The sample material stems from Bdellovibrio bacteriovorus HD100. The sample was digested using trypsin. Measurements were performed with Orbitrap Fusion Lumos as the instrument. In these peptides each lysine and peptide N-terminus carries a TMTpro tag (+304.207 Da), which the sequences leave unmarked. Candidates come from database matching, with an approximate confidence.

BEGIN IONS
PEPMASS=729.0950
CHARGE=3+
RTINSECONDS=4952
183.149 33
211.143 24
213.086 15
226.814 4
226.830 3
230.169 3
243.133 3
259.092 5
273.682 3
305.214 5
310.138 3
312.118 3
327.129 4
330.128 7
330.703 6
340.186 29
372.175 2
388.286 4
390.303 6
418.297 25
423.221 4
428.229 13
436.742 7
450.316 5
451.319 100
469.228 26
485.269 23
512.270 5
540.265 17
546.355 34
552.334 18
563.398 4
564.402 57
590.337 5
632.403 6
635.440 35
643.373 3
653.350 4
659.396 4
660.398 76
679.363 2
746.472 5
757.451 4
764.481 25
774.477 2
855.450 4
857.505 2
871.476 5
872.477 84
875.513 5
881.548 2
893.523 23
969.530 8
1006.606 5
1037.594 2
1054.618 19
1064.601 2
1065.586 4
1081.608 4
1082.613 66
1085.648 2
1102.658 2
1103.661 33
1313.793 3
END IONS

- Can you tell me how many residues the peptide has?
  A total of 14 residues.

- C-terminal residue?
  K (lysine).

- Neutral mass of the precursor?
  Neutral mass: 2184.263 Da; formula: (m/z − 1.00728) × 3.

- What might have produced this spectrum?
  IQNPDPLPLEEAIK
Confidence: almost certain, 99%

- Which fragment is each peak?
  451.32 = y1 | 564.40 = y2 | 635.44 = y3 | 764.48 = y4 | 893.52 = y5 | 1006.61 = y6 | 1103.66 = y7 | 552.33 = y7++ | 1313.79 = y9 | 418.30 = b1 | 546.36 = b2 | 660.40 = b3 | 757.45 = b4 | 872.48 = b5 | 969.53 = b6 | 1082.61 = b7 | 746.47 = y4-H2O | 875.51 = y5-H2O | 1085.65 = y7-H2O | 643.37 = b3-NH3 | 855.45 = b5-NH3 | 1064.60 = b7-H2O | 1065.59 = b7-NH3 | 390.30 = a1 | 632.40 = a3 | 1054.62 = a7 | 183.15 = PL-CO internal | 211.14 = PL internal | 213.09 = PD internal | 243.13 = LE internal | 259.09 = EE internal | 310.14 = PDP internal | 312.12 = EEA-H2O internal | 327.13 = NPD internal | 330.13 = EEA internal | 340.19 = PLE internal | 372.18 = LEE internal | 423.22 = PDPL internal | 469.23 = PLEE internal | 540.27 = PLEEA internal | 653.35 = PLEEAI internal | 679.36 = PLPLEE internal | 305.21 = cleaved tag

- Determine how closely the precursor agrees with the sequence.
  Calculated m/z: 729.0956; error: -0.9 ppm.

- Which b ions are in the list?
  b1, b2, b3, b4, b5, b6 and b7.